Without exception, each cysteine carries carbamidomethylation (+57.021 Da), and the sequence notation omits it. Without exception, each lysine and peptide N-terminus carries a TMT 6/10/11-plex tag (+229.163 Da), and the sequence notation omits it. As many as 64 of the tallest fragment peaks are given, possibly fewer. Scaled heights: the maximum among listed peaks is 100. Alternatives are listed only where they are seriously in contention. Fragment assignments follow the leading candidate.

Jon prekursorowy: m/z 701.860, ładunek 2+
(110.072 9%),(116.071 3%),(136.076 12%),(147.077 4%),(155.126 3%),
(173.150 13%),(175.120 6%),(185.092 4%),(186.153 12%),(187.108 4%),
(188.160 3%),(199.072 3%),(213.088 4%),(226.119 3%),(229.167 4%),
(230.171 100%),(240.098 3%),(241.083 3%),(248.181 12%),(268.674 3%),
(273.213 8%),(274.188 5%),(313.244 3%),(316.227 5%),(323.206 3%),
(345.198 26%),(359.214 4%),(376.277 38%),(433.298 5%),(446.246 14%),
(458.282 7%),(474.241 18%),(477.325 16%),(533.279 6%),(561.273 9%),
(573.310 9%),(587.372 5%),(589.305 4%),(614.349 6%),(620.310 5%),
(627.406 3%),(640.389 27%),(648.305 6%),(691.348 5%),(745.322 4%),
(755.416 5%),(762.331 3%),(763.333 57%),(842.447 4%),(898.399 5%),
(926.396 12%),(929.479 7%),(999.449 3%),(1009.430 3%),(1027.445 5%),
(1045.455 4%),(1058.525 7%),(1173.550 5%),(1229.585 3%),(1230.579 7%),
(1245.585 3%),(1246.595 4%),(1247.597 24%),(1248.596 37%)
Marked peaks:
230.17 intact tag
763.33 b_5
376.28 y_1
640.39 y_3
345.20 b_1
474.24 b_2
477.33 y_2
446.25 a_2
136.08 Y immonium
926.40 b_6
561.27 b_3
1058.53 y_7
929.48 y_6
533.28 a_3
648.31 b_4
755.42 y_4
1027.45 b_7
898.40 a_6
620.31 a_4
842.45 y_5
745.32 b_5-H2O
1009.43 b_7-H2O
999.45 a_7
Candidate: N(deam)ESSDYTK
Match probability: 99%
PTMs: deamidation on N1 | Molecular formula: C54[13C]8H97N11[15N]2O23 | Theoretical neutral mass: 1401.7029 Da | Explained intensity: 60% | Protein: SUN domain-containing ossification factor (Suco, Q8C341) | Location: 242-249 | Measured neutral mass: 1401.705 Da

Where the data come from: Biological source: Mus musculus. Sample conditions: strain: C57BL/6J; material: pancreatic islets.